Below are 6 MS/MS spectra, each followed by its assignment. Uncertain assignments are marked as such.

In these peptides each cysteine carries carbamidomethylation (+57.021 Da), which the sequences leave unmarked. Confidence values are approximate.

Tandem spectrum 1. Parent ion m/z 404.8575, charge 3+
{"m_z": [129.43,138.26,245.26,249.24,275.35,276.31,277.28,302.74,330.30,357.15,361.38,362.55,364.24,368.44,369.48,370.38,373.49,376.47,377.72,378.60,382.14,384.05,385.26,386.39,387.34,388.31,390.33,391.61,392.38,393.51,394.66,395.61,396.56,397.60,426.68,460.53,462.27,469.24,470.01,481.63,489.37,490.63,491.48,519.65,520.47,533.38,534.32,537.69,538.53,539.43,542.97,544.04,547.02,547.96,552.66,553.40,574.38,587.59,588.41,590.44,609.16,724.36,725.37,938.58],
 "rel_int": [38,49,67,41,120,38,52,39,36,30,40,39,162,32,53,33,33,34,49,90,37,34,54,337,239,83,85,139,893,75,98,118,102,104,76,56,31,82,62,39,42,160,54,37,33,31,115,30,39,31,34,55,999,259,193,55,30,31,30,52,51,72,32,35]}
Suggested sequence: QM(ox)NYSSLPEK (confidence 0.55)
Matched peaks: 542.97 (y9^2) | 390.33 (b3) | 553.40 (b4) | 364.24 (b6^2)

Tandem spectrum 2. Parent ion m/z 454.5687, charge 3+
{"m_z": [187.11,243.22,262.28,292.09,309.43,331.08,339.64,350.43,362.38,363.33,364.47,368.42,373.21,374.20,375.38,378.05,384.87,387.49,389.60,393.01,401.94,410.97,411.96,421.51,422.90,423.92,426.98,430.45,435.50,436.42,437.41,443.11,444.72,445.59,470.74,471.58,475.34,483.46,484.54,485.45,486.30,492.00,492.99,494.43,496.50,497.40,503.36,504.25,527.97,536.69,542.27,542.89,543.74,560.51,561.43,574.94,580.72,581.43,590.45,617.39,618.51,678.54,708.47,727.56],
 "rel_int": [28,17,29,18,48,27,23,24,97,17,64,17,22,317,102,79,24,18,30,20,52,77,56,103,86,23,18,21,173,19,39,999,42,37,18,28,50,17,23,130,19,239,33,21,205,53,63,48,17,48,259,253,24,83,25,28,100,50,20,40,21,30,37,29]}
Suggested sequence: ELHLDHNQISR (confidence 0.90) / LYPEGGQLLDEK (confidence 0.05)
Matched peaks for the leading candidate: 262.28 (y2) | 503.36 (y4) | 617.39 (y5) | 435.50 (y7^2) | 492.00 (y8^2) | 560.51 (y9^2) | 374.20 (y9^3) | 485.45 (b8-18^2 or y4-18) | 618.51 (y5 isotope)

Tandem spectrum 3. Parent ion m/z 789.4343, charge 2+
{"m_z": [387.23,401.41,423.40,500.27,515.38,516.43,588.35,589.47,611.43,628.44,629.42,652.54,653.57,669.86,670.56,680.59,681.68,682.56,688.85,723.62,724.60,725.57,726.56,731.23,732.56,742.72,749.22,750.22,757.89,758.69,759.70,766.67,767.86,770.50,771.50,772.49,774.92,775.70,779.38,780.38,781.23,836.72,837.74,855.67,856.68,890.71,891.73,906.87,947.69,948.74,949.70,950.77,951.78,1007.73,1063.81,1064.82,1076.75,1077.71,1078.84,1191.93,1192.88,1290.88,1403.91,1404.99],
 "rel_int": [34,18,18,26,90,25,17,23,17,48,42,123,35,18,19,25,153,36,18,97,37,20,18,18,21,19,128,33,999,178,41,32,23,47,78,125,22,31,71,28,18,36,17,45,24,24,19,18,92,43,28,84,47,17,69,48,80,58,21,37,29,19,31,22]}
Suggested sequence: ERLTSFTDLQVIR (confidence 0.90)
Matched peaks: 515.38 (y4) | 628.44 (y5) | 950.77 (b8) | 1063.81 (b9) | 1191.93 (b10) | 1290.88 (b11) | 1403.91 (b12) | 516.43 (y4 isotope) | 951.78 (b8 isotope) | 1064.82 (b9 isotope) | 1192.88 (b10 isotope) | 1404.99 (b12 isotope)

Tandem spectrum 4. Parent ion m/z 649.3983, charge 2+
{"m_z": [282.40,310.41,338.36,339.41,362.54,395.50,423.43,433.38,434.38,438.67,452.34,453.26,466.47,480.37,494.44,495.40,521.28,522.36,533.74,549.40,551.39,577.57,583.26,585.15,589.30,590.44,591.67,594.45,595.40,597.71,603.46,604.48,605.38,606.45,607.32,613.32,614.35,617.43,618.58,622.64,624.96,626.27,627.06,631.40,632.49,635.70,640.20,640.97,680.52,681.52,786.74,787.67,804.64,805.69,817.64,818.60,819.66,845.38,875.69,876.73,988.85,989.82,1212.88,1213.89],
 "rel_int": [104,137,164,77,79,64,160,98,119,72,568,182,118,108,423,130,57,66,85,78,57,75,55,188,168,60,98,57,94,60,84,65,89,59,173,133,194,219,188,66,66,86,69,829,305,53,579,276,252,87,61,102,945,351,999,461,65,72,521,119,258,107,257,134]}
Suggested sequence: LHSRPRKLYK (confidence 0.80)
Matched peaks: 423.43 (y3) | 551.39 (y4) | 804.64 (y6) | 338.36 (b3) | 494.44 (b4) | 875.69 (b7) | 988.85 (b8) | 786.74 (y6-18) | 787.67 (y6-17) | 466.47 (a4) | 310.41 (y2 or a3) | 640.20 (p-18^2) | 495.40 (b4 isotope) | 805.69 (y6 isotope) | 876.73 (b7 isotope) | 989.82 (b8 isotope)

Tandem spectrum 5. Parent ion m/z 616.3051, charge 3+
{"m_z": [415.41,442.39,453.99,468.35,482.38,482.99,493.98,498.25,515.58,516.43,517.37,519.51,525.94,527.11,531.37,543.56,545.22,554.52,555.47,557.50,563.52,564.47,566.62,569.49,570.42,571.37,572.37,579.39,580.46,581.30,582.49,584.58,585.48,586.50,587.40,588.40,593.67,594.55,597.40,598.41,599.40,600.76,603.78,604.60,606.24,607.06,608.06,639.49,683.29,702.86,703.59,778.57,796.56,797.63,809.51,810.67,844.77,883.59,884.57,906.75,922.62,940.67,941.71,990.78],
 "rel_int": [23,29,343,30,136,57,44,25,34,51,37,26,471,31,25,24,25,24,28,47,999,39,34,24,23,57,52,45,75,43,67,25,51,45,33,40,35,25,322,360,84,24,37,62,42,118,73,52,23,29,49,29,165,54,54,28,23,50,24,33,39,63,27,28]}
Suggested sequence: no confident match

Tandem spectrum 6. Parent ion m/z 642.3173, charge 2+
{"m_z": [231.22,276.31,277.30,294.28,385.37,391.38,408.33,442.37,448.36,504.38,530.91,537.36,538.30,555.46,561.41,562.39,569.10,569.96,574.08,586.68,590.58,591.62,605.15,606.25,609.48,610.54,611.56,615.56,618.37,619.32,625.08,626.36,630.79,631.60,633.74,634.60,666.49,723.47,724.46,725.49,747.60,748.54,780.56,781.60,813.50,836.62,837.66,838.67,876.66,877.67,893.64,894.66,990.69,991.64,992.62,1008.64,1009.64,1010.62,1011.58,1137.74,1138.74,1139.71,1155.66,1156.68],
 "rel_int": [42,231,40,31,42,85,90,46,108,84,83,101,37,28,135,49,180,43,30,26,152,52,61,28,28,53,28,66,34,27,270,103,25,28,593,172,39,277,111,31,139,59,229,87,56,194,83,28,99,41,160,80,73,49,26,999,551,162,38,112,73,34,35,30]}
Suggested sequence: unidentified

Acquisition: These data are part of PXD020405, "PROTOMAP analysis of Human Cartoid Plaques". The biological material was derived from Homo sapiens. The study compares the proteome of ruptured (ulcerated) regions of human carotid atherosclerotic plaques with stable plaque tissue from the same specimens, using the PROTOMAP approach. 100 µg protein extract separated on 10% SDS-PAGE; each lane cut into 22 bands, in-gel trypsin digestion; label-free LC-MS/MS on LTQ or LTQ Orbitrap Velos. Digested with trypsin. For these spectra the fragmentation method was CID. Fragment m/z values are accurate only to about 0.5.